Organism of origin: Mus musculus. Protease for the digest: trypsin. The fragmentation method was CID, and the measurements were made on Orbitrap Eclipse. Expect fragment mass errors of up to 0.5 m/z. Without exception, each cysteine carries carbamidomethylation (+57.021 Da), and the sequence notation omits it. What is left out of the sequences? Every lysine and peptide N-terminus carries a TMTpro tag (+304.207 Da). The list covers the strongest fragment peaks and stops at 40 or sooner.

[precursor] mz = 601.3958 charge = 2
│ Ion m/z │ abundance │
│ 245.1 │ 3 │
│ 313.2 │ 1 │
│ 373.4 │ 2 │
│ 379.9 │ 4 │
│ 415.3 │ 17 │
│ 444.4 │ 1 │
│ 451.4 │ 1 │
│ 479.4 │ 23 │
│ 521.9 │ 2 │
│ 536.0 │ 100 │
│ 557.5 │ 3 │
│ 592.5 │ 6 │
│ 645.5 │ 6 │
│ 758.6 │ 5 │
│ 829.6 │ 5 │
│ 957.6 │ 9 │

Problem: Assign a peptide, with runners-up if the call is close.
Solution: ALGVLAQLI, confident

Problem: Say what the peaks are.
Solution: 245.1 y2+, 373.4 y3+, 444.4 y4+, 557.5 y5+, 645.5 b4+, 758.6 b5+, 829.6 b6+, 957.6 b7+, 592.5 p-H2O++

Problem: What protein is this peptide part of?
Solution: Citrate synthase, mitochondrial (Cs, Q9CZU6), residues 429 to 437.

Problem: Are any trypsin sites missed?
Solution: The peptide contains none.

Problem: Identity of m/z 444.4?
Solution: m/z: 444.4 | Ion: y4+ | Description: the last 4 residues (AQLI), charge 1+